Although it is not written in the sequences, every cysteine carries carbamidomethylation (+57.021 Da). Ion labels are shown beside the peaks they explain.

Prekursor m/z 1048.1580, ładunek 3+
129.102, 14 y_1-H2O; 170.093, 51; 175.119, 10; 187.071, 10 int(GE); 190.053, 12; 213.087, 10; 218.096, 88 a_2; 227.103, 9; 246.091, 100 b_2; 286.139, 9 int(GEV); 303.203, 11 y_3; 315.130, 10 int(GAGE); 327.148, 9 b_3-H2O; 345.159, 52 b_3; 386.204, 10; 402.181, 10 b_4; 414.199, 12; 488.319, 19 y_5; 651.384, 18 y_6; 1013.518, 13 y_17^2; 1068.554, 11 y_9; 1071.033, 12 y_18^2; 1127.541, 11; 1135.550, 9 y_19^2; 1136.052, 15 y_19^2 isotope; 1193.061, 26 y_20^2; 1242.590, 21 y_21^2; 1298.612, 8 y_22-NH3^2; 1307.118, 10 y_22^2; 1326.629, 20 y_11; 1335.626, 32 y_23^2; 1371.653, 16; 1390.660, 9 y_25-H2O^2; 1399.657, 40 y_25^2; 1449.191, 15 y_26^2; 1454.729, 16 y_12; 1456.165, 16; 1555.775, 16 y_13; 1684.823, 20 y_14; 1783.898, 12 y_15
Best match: NMVGAGEVDEDLEVETKEECEKYGKVGK
Confidence: firm, 99%
Competing matches: none
Calculated monoisotopic mass: 3141.4482 Da | Precursor mass error: +1.3 ppm | Matched intensity: 81% | Protein: Splicing factor 45 (RBM17, Q96I25) | Species: Homo sapiens | Precursor neutral mass: 3141.452 Da | Residues whose order the peaks leave open: N1-M2, L12-E13, C20-K22, G24-K25, V26-K28

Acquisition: In terms of species, the sample is from Homo sapiens. Proteolysis: trypsin. Spectra were acquired by HCD fragmentation.